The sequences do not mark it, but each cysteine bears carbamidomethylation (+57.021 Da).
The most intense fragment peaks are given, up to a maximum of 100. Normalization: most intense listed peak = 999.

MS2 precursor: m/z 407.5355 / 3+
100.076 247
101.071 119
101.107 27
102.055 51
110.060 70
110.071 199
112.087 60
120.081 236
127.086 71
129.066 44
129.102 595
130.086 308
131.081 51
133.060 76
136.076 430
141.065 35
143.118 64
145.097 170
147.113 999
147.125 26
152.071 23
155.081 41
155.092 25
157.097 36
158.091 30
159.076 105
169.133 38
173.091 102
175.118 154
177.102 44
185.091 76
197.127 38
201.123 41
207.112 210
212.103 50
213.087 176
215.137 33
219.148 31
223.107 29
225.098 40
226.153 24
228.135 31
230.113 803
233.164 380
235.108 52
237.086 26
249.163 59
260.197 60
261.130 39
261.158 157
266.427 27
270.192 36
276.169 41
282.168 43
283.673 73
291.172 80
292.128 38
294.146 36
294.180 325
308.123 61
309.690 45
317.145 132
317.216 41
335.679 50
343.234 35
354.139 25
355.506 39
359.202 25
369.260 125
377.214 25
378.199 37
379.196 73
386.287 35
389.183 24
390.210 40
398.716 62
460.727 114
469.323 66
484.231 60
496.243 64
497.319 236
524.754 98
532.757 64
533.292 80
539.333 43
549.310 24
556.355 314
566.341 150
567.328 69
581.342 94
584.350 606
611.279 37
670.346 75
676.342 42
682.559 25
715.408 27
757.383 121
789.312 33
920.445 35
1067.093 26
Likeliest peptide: ATGAYSHSQ[+0.9840]GIK
Reliability: 0.98
Modified residues: deamidation on Q9 | Molecular formula: C52H81N15O19 | Calculated mass: 1219.5833 Da | Backbone bonds with an ion: 9 of 11 | Protein match: alanine transaminase (AXG93_4620s2190, A0A176VX62) | Residues: 157-168 | Precursor neutral mass: 1219.585 Da | Order taken from the database: A1-T2, S8-Q9
Ions assigned: 101.107 = immonium K, 110.071 = immonium H, 129.102 = y1-H2O, 130.086 = y1-NH3, 136.076 = immonium Y, 145.097 = a2, 147.113 = y1, 155.081 = b2-H2O, 173.091 = b2, 212.103 = b3-H2O, 230.113 = b3, 260.197 = y2, 292.128 = int GAY, 317.216 = y3, 335.679 = y6++, 354.139 = int HSQ[+0.9840], 379.196 = y7++, 460.727 = y8++, 496.243 = y9++, 524.754 = y10++, 533.292 = y5, 670.346 = y6, 757.383 = y7, 920.445 = y8

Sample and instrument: The sample originates from Marchantia polymorpha. Experimental condition: run type: fraction series; material: thallus with rhizoids; pooled conditions: Tak-1, Tak-2, Mpfer-1, Mpmri-1; extract: strong cation exchange fractionation; fraction: SCX fraction 8. Digestion of the proteins employed trypsin. Fragmentation was carried out by HCD, with Q Exactive Plus as the instrument.